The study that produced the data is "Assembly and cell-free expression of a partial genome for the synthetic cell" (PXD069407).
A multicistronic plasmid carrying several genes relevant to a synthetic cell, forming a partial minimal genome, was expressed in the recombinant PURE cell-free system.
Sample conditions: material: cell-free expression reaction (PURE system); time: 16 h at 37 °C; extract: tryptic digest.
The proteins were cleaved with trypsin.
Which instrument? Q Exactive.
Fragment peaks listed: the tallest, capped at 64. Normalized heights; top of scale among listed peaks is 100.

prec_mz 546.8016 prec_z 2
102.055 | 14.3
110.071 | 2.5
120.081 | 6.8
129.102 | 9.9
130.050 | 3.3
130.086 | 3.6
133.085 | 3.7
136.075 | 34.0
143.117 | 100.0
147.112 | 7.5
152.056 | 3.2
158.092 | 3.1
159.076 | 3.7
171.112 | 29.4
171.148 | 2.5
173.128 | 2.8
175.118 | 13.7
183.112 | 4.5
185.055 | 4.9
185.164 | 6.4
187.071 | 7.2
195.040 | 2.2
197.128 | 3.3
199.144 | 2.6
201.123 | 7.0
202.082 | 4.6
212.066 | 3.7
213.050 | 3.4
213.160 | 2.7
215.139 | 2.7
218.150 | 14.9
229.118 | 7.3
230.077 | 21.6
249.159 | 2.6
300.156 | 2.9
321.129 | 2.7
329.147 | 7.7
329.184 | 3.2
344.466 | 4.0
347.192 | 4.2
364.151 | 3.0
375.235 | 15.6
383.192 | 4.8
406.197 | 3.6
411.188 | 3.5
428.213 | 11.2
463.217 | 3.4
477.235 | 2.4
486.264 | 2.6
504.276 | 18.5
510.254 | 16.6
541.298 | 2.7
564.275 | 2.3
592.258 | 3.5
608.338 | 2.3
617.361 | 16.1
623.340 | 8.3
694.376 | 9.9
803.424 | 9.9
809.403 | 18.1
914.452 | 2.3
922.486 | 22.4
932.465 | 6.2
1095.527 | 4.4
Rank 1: GILN[+0.9840]ALYEAK (99%)
Modified residues: deamidation on N4
Calculated monoisotopic mass: 1091.5863 Da
Precursor mass error: +2.2 ppm
Share of listed intensity explained: 60%
Bond coverage: 8 of 9
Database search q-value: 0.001
From protein: CDP-diacylglycerol--serine O-phosphatidyltransferase PssA (pssA, P23830)
Location: 66-75
Observed mass: 1091.589 Da
Residues whose order the peaks leave open: G1-I2
Labelled peaks: 102.055 E immonium, 129.102 y1-H2O, 130.086 y1-NH3, 136.075 Y immonium, 143.117 a2, 147.112 y1, 159.076 internal N[+0.9840]A-CO, 171.112 b2, 187.071 internal N[+0.9840]A, 201.123 y2-NH3, 218.150 y2, 229.118 internal LN[+0.9840], 300.156 internal LN[+0.9840]A, 329.184 y3-H2O, 347.192 y3, 364.151 internal YEA, 406.197 internal LYE, 463.217 internal N[+0.9840]ALY, 477.235 internal ALYE, 510.254 y4, 623.340 y5, 694.376 y6, 809.403 y7, 922.486 y8